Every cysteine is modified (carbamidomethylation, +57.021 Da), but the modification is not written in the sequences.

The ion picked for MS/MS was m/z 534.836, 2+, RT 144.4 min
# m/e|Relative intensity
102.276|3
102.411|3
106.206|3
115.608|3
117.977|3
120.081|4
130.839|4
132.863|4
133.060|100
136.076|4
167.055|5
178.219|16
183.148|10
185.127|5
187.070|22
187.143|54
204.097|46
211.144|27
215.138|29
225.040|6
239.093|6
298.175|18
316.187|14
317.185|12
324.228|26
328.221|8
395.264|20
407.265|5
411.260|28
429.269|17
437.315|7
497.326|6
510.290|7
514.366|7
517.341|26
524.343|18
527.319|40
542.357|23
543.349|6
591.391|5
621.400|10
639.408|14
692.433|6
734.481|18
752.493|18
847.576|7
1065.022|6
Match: TLTLLPLLAN
Match probability: 0.99
Modifications: none; Explained intensity: 82%; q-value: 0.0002; Protein: S-arrestin (SAG, P10523); Location: 281-290; Cleavage: one end was not made by the enzyme; Order not fixed by the main ion series: T1-L2
Peak assignments: 133.060 = y1; 183.148 = internal LP-CO; 185.127 = internal LA; 187.070 = y2-NH3; 187.143 = a2; 204.097 = y2; 211.144 = internal LP; 215.138 = b2; 298.175 = b3-H2O; 316.187 = b3; 317.185 = y3; 324.228 = internal LLP; 328.221 = internal LTL; 395.264 = internal PLLA; 411.260 = b4-H2O; 429.269 = b4; 437.315 = internal LLPL; 510.290 = y5-NH3; 524.343 = b5-H2O; 527.319 = y5; 542.357 = b5; 621.400 = b6-H2O; 639.408 = b6; 734.481 = b7-H2O; 752.493 = b7; 847.576 = b8-H2O

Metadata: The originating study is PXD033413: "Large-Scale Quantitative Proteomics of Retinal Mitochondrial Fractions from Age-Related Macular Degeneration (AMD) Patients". The sample was prepared from Homo sapiens. Sample conditions: material: retinal pigment epithelium, organelle-enriched fraction; clinical group: early AMD (Minnesota Grading System stage 2). Protease for the digest: trypsin. The instrument used was Orbitrap Fusion Lumos.